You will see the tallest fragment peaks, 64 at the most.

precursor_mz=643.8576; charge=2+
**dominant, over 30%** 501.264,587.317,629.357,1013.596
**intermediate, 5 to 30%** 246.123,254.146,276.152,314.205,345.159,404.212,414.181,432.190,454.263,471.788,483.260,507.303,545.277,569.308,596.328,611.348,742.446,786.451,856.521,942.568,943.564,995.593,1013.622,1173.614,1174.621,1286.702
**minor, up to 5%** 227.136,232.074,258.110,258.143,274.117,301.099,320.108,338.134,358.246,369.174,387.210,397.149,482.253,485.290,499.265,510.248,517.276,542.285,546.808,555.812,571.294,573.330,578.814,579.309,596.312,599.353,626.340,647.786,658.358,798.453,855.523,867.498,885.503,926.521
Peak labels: 501.264 -> y4+ | 587.317 -> y10++ | 1013.596 -> y9+ | 629.357 -> y5+ | 1286.702 -> precursor+ | 742.446 -> y6+ | 611.348 -> y5-H2O+ | 432.190 -> b4+ | 942.568 -> y8+ | 414.181 -> b4-H2O+ | 1173.614 -> y10+ | 276.152 -> y2+ | 545.277 -> b5+ | 507.303 -> y9++ | 995.593 -> y9-H2O+ | 786.451 -> b7+ | 314.205 -> int. SLL | 471.788 -> y8++ | 345.159 -> b3+ | 404.212 -> y3+ | 246.123 -> a2+ | 483.260 -> y4-H2O+ | 658.358 -> b6+ | 274.117 -> b2+ | 855.523 -> y7+ | 517.276 -> a5+ | 232.074 -> int. C[+57.0215]A | 258.143 -> y2-H2O+ | 578.814 -> y10-NH3++
Interpretation: LC[+57.0215]ASLLKPQEK (very high)
Molecular formula: C56H99N15O17S | Monoisotopic mass: 1285.7064 Da | Precursor mass error: -4.5 ppm | Matched intensity: 72% | Bond coverage: 9 of 10 | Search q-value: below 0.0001 | Observed mass: 1285.701 Da | Residues whose order the peaks leave open: E10-K11

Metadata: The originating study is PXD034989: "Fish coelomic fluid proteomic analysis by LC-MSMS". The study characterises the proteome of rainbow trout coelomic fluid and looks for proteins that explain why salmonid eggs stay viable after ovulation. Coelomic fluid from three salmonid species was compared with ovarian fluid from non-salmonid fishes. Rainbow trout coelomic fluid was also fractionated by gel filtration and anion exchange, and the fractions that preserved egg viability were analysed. Digestion protease: trypsin. Note that the instrument was timsTOF Pro.